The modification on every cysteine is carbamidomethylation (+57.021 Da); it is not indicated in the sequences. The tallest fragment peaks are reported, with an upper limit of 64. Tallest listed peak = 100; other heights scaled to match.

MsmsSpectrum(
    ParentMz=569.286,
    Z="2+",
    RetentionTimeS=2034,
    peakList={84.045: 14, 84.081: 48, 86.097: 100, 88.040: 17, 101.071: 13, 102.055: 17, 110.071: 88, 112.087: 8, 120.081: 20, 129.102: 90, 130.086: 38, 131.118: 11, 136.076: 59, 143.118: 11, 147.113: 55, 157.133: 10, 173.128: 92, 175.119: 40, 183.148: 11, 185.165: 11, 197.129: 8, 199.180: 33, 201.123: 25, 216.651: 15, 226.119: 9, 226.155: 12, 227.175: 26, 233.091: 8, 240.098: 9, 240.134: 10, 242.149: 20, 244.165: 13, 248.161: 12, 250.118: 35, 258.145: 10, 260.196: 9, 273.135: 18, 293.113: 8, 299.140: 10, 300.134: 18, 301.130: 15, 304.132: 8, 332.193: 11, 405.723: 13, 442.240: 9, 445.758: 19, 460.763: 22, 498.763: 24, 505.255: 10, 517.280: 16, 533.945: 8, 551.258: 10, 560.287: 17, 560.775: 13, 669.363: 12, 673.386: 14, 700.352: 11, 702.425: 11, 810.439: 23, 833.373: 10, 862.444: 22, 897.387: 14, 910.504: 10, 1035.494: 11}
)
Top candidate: [Delta:H(2)C(2)]-DWHRPCLK [85%]
Modified residues: an acetaldehyde adduct on the N-terminus
Calculated mass: 1136.5549 Da
Matched intensity: 41%
Bonds covered: 6 of 7
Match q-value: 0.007
Organism: Mus musculus
Measured neutral mass: 1136.557 Da
Assignments: 86.097: L/I immonium; 129.102: y1-18; 110.071: H immonium; 147.113: y1; 84.081: K-17 immonium; 130.086: y1-17; 498.763: y7^2+; 810.439: y6; 300.134: a2; 88.040: D immonium; 517.280: y4; 673.386: y5; 560.775: precursor-17^2+; 405.723: y6^2+; 260.196: y2; 112.087: R-17 immonium

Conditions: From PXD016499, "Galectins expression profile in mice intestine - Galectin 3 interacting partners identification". Organism(s): Mus musculus. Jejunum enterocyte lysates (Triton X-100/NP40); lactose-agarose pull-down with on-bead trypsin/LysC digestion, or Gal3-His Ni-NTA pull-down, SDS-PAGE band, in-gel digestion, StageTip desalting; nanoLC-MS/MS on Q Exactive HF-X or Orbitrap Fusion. Sample details: strain: C57BL/6; material: jejunum enterocytes. Cleaved with trypsin. Ion dissociation was performed by HCD.